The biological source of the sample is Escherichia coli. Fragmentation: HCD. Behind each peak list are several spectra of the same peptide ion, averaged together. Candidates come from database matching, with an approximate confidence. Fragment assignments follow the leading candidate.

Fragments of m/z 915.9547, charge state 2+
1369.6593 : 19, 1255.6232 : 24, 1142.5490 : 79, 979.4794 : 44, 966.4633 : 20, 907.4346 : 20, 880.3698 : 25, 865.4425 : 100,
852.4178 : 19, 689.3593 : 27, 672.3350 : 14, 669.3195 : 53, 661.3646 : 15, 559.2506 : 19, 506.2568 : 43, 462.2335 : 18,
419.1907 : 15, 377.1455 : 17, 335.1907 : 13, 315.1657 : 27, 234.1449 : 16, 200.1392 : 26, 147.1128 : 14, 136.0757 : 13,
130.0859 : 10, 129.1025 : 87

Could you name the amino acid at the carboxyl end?
K, lysine.

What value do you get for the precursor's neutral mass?
By the relation M = (m/z − 1.00728) × 2, M is 1829.895 Da.

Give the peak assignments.
147.1128 is y1, 234.1449 is y2, 335.1907 is y3, 506.2568 is y5, 669.3195 is y6, 865.4425 is y8, 979.4794 is y9, 1142.5490 is y10, 1255.6232 is y11, 1369.6593 is y12, 200.1392 is b2, 315.1657 is b3, 462.2335 is b4, 689.3593 is b6, 852.4178 is b7, 966.4633 is b8, 129.1025 is y1-H2O, 130.0859 is y1-NH3, 559.2506 is b5-NH3, 672.3350 is b6-NH3, 661.3646 is a6, 907.4346 is precursor-NH3++, 377.1455 is internal DFN, 136.0757 is Imm-Y

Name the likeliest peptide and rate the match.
{"AKDFNIYNPVYGNTSK": "99%"}

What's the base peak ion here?
The signal at m/z 865.4425 is annotated y8: the last 8 residues (PVYGNTSK), charge 1+.

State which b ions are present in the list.
b2, b3, b4, b6, b7 and b8.

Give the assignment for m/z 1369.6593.
m/z 1369.6593 is labelled y12, which refers to the last 12 residues (NIYNPVYGNTSK), charge 1+.

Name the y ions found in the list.
y1, y2, y3, y5, y6, y8, y9, y10, y11 and y12.